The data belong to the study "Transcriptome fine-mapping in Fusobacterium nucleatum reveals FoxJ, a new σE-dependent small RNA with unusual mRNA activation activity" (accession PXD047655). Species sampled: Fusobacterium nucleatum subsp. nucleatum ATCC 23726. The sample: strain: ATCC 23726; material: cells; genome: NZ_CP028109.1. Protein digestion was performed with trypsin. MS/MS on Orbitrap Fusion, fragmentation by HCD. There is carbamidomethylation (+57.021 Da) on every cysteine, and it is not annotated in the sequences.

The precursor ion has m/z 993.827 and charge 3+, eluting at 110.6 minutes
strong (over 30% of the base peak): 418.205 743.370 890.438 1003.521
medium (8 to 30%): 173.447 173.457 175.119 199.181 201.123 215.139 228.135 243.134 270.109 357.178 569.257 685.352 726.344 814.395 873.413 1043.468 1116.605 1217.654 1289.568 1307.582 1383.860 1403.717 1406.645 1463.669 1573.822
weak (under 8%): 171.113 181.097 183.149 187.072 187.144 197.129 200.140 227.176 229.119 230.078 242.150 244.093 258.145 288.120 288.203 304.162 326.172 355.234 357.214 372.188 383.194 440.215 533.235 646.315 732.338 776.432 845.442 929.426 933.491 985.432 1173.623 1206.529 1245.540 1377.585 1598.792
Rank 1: KVEDNVEN(deam)NYTVGLGETLIFPLDNER (80%); KVEDNVENN(deam)YTVGLGETLIFPLDNER (15%)
Localization is not certain.
Protein match: Lipoprotein (HMPREF0397_1166, D5RD81); Protein positions: 84-109
Matched peaks, assuming the first:
171.113 → int(GL)
175.119 → y1
187.072 → int(GE)
187.144 → int(TL-CO)
197.129 → int(TL-H2O)
199.181 → int(LI-CO)
201.123 → int(TV)
215.139 → int(TL)
227.176 → int(LI)
228.135 → int(GLG)
229.119 → int(VE)
230.078 → int(DN)
244.093 → int(NE)
258.145 → int(TVG)
270.109 → int(GET-H2O)
288.120 → int(GET)
304.162 → y2
326.172 → int(PLD)
357.178 → int(GLGE)
357.214 → b3
372.188 → y6²⁺
418.205 → y3
440.215 → int(PLDN)
533.235 → y4
569.257 → b5-NH3
646.315 → y5
685.352 → b6
726.344 → y6-NH3
732.338 → b13²⁺
743.370 → y6
814.395 → b7
873.413 → y7-NH3
890.438 → y7
929.426 → b8
1003.521 → y8
1043.468 → b9
1116.605 → y9
1206.529 → b10
1217.654 → y10
1289.568 → b11-H2O
1307.582 → b11
1403.717 → y12
1406.645 → b12
1463.669 → b13
1573.822 → y14